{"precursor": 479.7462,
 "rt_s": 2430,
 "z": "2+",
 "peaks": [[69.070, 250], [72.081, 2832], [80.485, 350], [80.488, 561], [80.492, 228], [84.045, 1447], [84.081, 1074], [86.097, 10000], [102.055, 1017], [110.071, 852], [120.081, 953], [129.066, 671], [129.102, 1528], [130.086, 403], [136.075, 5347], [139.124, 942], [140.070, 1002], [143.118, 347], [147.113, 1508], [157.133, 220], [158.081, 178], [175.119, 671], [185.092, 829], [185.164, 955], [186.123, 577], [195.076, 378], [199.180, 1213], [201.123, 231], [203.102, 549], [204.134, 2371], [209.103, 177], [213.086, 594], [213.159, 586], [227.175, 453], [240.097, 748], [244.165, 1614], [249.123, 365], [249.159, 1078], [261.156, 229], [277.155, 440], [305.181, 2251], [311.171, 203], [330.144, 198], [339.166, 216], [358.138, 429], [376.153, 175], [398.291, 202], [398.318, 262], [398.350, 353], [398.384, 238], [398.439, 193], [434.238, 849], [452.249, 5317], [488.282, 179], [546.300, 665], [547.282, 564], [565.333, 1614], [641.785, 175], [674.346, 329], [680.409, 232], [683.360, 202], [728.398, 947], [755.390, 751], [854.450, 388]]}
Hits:
1. ETYIFTGK 0.99
Modified residues: none
Elemental formula: C45H67N9O14
Monoisotopic mass: 957.4807 Da
Intensity explained: 64%
Backbone bonds with an ion: 6 of 7
Order not shown by the fragments: E1-T2
Fragment assignments: 147.113: y1+, 204.134: y2+, 305.181: y3+, 452.249: y4+, 565.333: y5+, 728.398: y6+, 129.102: y1-H2O+, 130.086: y1-NH3+, 186.123: y2-H2O+, 434.238: y4-H2O+, 213.086: b2-H2O+, 376.153: b3-H2O+, 102.055: a1+, 203.102: a2+, 249.123: internal FT, 249.159: internal YI-CO, 277.155: internal YI, 84.045: imm E-H2O, 84.081: imm K-NH3, 86.097: imm L/I, 120.081: imm F, 136.075: imm Y

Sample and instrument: Sample source (organism): Schistosoma mansoni. Sample details: material: esophageal fragment of adult worm; time: adult, 45 days after mouse infection. Protease for the digest: trypsin. Spectra were acquired on Q Exactive HF.